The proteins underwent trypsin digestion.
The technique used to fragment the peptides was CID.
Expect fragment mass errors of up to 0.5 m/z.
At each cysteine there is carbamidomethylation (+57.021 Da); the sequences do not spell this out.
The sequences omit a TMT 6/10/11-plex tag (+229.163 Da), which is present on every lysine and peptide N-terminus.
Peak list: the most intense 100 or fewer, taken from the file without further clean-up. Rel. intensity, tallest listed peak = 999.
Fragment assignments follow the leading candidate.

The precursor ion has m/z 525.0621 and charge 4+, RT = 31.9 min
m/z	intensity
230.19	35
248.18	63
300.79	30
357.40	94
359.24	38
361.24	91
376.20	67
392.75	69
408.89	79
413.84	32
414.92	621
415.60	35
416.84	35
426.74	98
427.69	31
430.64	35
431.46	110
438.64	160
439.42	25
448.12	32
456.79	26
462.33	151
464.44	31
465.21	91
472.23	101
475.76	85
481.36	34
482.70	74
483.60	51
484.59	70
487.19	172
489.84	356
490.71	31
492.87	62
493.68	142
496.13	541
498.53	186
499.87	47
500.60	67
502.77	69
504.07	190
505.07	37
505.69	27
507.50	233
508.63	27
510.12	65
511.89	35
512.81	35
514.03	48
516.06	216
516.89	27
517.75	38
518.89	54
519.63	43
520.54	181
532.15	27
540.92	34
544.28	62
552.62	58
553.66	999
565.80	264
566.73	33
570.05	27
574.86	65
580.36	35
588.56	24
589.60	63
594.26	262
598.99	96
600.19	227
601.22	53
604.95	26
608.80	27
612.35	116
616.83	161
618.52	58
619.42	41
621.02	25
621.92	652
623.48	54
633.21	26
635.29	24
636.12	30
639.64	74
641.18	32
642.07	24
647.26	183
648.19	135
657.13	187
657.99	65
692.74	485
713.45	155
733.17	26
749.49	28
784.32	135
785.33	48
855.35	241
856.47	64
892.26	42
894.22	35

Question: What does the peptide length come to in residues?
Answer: It has 12 residues.

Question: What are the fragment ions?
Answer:
| m/z | ion |
|---|---|
| 376.20 | y1 +K |
| 431.46 | y3^2 +QK |
| 621.92 | y6^2 +HDE |
| 414.92 | y6^3 |
| 657.13 | y7^2 +A |
| 438.64 | y7^3 |
| 692.74 | y8^2 +A |
| 462.33 | y8^3 |
| 487.19 | b2 +EQ |
| 600.19 | b3 +L |
| 713.45 | b4 +L |
| 784.32 | b5 +A |
| 855.35 | b6 +A |
| 520.54 | prec-H2O^4 |
| 601.22 | b3 13C |
| 785.33 | b5 13C |
| 856.47 | b6 13C |

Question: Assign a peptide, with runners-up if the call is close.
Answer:
1. EQLLAAHDEQKK | secure, 99%

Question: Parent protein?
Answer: Transcription factor SOX-5 (Sox5, P35710), residues 214 to 225 (other genes whose proteins hold it: 1).